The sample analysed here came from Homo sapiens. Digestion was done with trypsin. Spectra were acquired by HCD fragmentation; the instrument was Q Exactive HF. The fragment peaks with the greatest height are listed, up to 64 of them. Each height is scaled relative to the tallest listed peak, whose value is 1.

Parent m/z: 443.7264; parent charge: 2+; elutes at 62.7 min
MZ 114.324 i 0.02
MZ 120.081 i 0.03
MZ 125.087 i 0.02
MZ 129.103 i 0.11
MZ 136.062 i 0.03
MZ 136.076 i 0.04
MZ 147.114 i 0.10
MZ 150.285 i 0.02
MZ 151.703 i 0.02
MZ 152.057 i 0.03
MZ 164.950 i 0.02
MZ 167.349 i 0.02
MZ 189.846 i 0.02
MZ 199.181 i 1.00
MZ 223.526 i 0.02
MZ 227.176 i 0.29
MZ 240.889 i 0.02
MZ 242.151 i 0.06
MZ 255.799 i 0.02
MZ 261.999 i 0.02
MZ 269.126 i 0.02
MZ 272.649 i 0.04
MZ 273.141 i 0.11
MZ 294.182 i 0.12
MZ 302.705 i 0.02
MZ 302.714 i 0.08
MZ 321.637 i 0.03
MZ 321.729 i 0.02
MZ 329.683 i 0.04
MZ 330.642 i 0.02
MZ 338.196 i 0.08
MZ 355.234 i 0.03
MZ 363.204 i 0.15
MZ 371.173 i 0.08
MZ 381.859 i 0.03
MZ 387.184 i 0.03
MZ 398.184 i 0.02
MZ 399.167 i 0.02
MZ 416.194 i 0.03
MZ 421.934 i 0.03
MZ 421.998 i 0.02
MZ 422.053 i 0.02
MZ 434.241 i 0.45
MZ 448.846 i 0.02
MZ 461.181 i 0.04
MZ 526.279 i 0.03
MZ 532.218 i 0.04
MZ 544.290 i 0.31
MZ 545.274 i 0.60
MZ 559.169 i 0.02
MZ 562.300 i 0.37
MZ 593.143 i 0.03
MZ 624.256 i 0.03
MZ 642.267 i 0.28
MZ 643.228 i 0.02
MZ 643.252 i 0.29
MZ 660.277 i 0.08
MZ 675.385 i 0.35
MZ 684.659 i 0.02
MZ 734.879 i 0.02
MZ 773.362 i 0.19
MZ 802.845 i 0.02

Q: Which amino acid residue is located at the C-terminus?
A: K = lysine.

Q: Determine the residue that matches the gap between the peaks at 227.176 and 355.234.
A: A residue mass of 128.059, that of glutamine (Q), matches the observed gap of 128.058.

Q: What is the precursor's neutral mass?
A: M = (m/z − 1.00728) × 2 = 885.438 Da.

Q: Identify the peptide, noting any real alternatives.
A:
1. LLQAS(ph)FK [0.99]

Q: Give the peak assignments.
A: {"y(1)": 147.114, "y(2)": 294.182, "y(3)": 461.181, "y(4)": 532.218, "y(5)": 660.277, "y(5)++": 330.642, "y(6)": 773.362, "y(6)++": 387.184, "b(2)": 227.176, "b(3)": 355.234, "y(1)-H2O": 129.103, "y(3)-H3PO4": 363.204, "y(4)-H3PO4": 434.241, "y(5)-H3PO4": 562.300, "y(5)-H2O": 642.267, "y(5)-NH3": 643.252, "y(5)-H2O++": 321.637, "y(6)-H3PO4": 675.385, "y(6)-H3PO4++": 338.196, "a(2)": 199.181, "LQ internal": 242.151, "imm. F": 120.081}

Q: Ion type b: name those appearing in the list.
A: b2 and b3.